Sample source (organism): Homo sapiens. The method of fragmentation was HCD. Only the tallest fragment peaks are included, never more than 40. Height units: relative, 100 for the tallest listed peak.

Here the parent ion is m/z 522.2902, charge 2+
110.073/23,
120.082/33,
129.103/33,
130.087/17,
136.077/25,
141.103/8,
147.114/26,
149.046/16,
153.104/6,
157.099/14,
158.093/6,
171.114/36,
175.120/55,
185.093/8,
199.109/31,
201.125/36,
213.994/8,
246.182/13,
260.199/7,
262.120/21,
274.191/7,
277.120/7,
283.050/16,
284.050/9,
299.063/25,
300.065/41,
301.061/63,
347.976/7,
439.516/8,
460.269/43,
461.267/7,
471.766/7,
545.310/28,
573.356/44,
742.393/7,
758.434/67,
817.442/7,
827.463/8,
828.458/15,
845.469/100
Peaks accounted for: int(PS-CO) at 157.099, y(1)-NH3 at 158.093, a(2) at 171.114, y(1) at 175.120, int(PS) at 185.093, b(2) at 199.109, y(2) at 274.191, y(3) at 460.269, y(8)(2+) at 471.766, y(4) at 573.356, y(6) at 758.434, y(7)-H2O at 827.463, y(7) at 845.469
Plausible peptides:
* TPSGQLWVR | 99%
Modified residues: none
Chemical formula: C47H74N14O13
Calculated monoisotopic mass: 1042.5560 Da
Explained intensity: 46%
Bond coverage: 7 of 8
From protein: Heat shock protein beta-9 (HSPB9, Q9BQS6)
Location: 120-128
Taxon: Homo sapiens
Precursor neutral mass: 1042.566 Da